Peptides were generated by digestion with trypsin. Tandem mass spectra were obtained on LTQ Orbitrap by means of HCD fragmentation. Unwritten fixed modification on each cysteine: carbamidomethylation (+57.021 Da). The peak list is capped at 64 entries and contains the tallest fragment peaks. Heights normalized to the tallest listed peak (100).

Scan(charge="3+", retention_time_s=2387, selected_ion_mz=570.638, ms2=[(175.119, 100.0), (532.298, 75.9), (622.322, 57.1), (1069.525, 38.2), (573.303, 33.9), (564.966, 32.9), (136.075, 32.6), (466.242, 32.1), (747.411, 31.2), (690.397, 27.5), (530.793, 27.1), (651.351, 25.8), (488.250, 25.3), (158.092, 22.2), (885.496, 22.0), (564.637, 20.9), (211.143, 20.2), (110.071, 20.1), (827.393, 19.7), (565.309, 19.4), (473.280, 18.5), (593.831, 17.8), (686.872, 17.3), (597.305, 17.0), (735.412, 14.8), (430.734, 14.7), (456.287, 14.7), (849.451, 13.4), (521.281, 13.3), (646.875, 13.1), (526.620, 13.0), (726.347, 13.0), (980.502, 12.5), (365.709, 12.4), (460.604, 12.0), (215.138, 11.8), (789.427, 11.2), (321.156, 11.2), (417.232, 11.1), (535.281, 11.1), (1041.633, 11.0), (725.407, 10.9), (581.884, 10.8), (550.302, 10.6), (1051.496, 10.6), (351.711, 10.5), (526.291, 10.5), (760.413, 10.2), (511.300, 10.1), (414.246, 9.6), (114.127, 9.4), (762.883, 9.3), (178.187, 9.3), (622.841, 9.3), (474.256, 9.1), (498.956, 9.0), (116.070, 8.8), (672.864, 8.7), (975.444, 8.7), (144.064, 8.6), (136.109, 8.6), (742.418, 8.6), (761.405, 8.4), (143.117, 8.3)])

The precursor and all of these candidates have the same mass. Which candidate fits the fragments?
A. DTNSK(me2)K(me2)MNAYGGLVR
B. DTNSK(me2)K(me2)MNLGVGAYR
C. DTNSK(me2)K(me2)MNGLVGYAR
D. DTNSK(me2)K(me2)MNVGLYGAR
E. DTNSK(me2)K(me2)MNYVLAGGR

B, which is DTNSK(me2)K(me2)MNLGVGAYR. Per candidate, the matched b and y ions number 9 for A, 16 for B, 14 for C, 11 for D and 10 for E.

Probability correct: 90%
Assigned peaks: 136.075 -> immonium Y | 158.092 -> y1-NH3 | 175.119 -> y1 | 321.156 -> y2-NH3 | 365.709 -> b6²⁺ | 466.242 -> y4 | 488.250 -> b8²⁺ | 532.298 -> y14³⁺ | 564.637 -> parent-H2O³⁺ | 564.966 -> parent-NH3³⁺ | 565.309 -> y5 | 573.303 -> b10²⁺ | 622.322 -> y6 | 622.841 -> b11²⁺ | 646.875 -> y11²⁺ | 651.351 -> b12²⁺ | 686.872 -> b13²⁺ | 690.397 -> y12²⁺ | 735.412 -> y7 | 747.411 -> y13²⁺ | 789.427 -> y14-NH3²⁺ | 849.451 -> y8 | 980.502 -> y9